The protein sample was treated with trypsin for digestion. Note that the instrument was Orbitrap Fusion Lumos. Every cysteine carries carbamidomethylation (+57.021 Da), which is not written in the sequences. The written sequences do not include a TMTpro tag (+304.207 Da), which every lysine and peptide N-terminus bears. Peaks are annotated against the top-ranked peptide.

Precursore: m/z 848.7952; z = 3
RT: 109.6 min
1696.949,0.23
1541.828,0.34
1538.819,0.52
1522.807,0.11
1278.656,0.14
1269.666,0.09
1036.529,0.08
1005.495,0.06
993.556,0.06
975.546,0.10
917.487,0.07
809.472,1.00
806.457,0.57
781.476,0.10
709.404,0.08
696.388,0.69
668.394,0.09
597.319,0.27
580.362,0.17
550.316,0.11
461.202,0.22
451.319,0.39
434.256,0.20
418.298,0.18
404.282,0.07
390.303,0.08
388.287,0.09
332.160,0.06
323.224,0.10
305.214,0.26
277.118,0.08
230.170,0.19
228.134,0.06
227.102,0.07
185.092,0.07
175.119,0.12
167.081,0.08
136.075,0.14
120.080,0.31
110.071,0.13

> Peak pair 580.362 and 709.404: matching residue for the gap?
A residue mass of 129.043, that of glutamate (E), matches the observed gap of 129.042.

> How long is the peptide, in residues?
Residues: 16.

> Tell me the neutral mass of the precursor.
Subtract 1.00728 from the m/z and multiply the result by 3: 2543.364 Da.

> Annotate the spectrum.
451.319 is y1; 580.362 is y2; 709.404 is y3; 806.457 is y4; 434.256 is b1; 597.319 is b2; 696.388 is b3; 809.472 is b4; 993.556 is b6; 1269.666 is b8; 917.487 is y5-H2O; 975.546 is b6-H2O; 668.394 is a3; 781.476 is a4; 167.081 is int(PS-H2O); 185.092 is int(PS); 227.102 is int(EP); 228.134 is int(VQ); 277.118 is int(FE); 332.160 is int(PSF); 461.202 is int(PSFE); 120.080 is imm(F); 136.075 is imm(Y); 305.214 is cleaved tag

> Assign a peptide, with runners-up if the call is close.
EYVLPSFEVQLEPEEK (prob. 99%)